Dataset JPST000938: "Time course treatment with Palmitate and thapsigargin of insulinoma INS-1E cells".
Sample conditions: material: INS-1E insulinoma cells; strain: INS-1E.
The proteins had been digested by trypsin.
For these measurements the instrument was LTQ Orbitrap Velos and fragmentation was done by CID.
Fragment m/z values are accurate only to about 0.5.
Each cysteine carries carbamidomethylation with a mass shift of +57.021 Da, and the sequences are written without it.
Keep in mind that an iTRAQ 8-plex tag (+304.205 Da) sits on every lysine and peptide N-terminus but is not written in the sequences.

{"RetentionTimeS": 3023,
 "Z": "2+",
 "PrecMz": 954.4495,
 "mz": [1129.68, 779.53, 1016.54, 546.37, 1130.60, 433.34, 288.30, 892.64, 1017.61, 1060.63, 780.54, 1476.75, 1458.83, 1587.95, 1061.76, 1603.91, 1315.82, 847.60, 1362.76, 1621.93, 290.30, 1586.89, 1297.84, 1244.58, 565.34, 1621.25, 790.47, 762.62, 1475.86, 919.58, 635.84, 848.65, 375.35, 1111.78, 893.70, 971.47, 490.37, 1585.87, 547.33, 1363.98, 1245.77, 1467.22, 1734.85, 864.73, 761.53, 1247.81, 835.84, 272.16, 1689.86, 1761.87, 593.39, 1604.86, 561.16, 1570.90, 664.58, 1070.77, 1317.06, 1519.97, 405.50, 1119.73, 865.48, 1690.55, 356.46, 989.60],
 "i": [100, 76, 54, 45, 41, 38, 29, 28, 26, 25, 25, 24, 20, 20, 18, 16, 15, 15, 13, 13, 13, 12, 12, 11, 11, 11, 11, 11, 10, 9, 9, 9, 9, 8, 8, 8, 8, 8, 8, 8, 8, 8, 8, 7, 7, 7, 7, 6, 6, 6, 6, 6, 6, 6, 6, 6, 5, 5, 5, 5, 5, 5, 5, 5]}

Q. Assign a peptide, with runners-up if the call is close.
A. QCADLPEEDEELR
How sure: near certain

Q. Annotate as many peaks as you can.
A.
mz,ion
1129.68,y9
779.53,b4
1016.54,y8
546.37,y4
1130.60,y9 M+1
433.34,b1
288.30,y2
892.64,b5
1017.61,y8 M+1
780.54,b4 M+1
1315.82,y11
1362.76,b9
1244.58,y10
565.34,a2 or y9 2+
790.47,y6
1475.86,y12
919.58,y7
893.70,b5 M+1
547.33,y4 M+1
1245.77,y10 M+1
761.53,b4-H2O
1247.81,b8
593.39,b2
664.58,b3
405.50,a1
989.60,b6

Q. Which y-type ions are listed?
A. y2, y4, y6, y7, y8, y9, y10, y11 and y12.

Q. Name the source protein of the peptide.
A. Vacuolar protein sorting-associated protein 18 homolog (Vps18, F7F0E9, Rattus norvegicus), residues 740 to 752.

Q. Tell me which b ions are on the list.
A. b1, b2, b3, b4, b5, b6, b8 and b9.